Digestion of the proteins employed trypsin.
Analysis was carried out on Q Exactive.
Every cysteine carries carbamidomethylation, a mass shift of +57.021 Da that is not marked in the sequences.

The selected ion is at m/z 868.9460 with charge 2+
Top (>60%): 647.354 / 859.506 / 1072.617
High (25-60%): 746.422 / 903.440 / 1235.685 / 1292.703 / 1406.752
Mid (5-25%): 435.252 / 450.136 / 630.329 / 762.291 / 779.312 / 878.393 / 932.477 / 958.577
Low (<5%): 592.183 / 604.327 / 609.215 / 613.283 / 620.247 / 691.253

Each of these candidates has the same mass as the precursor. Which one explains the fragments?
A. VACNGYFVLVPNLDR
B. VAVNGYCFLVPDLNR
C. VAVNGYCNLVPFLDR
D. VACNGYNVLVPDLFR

D - VACNGYNVLVPDLFR. b and y ions matched in the spectrum: 4 for A, 0 for B, 4 for C and 10 for D.

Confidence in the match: 99%
Peak annotations: 630.33 [y5-NH3], 647.35 [y5], 746.42 [y6], 762.29 [b7-NH3], 779.31 [b7], 859.51 [y7], 878.39 [b8], 958.58 [y8], 1072.62 [y9], 1235.69 [y10], 1292.70 [y11], 1406.75 [y12]